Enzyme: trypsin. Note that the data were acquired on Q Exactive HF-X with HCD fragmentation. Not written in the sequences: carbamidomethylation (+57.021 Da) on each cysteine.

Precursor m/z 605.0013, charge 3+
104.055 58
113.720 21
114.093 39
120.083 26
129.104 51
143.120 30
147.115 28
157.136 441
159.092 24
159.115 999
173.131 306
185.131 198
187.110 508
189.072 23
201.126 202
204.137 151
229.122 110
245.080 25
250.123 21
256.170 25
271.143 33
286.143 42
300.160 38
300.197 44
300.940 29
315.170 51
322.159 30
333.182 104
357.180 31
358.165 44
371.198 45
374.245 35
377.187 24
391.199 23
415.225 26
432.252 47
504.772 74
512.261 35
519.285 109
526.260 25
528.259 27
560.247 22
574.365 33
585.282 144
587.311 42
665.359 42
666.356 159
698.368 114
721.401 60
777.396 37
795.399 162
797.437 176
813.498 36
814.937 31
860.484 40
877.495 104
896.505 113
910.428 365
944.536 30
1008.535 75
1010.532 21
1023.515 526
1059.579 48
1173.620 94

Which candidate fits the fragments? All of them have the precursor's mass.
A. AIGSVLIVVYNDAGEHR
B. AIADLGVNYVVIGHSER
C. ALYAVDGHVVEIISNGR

AIADLGVNYVVIGHSER, listed as B. Ion types: b and y; matched: 2 for A, 14 for B and 2 for C.

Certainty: 0.99
Ions assigned:
- 157.136: a(2)
- 185.131: b(2)
- 256.170: b(3)
- 271.143: int. GVN
- 286.143: int. DLG
- 300.160: int. IAD
- 357.180: int. ADLG
- 371.198: b(4)
- 377.187: int. VNY
- 391.199: y(3)
- 528.259: y(4)
- 585.282: y(5)
- 587.311: y(10)²⁺
- 665.359: y(12)²⁺
- 698.368: y(6)
- 797.437: y(7)
- 814.937: y(15)²⁺
- 896.505: y(8)
- 1059.579: y(9)
- 1173.620: y(10)